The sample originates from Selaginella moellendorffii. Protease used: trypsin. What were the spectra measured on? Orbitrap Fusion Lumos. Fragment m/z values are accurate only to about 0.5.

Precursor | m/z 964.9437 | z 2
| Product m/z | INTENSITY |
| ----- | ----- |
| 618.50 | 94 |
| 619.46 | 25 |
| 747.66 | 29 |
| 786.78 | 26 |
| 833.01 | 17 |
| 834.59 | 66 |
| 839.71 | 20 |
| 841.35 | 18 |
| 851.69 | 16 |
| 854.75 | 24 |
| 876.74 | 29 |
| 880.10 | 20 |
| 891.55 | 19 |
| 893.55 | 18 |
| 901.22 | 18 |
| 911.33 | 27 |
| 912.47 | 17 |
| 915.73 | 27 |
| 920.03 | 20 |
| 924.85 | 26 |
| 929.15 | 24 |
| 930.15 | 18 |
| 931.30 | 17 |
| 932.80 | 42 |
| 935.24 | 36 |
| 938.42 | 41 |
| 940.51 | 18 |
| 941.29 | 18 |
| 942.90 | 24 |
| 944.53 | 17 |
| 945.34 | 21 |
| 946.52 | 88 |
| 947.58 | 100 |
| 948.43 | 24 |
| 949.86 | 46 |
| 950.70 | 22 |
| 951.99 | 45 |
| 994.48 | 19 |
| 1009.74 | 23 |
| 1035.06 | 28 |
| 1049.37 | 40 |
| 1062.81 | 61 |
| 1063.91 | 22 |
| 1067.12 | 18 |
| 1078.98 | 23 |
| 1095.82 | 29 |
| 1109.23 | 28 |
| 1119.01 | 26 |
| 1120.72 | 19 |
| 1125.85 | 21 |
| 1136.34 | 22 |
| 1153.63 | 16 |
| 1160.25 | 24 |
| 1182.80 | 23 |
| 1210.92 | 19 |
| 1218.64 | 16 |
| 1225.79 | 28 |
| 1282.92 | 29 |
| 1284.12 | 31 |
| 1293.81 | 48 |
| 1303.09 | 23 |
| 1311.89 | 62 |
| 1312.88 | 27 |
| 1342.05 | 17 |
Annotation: y5 (618.50) | y5 iso1 (619.46) | y6 (747.66) | y7 (834.59) | y8 (947.58) | y8 iso1 (948.43) | y9 (1062.81) | y9 iso1 (1063.91) | b10 (1095.82) | b11 (1182.80) | y10 (1225.79) | y11 (1282.92) | b12-H2O (1293.81) | b12 (1311.89) | b12 iso1 (1312.88)
Top hit: SGFQVQGYDISEPAM[Oxidation]QR 0.90
PTMs: oxidation on M15; Precursor error: -0.3 ppm; Share of listed intensity explained: 35%; Cleavages seen: 7 of 16; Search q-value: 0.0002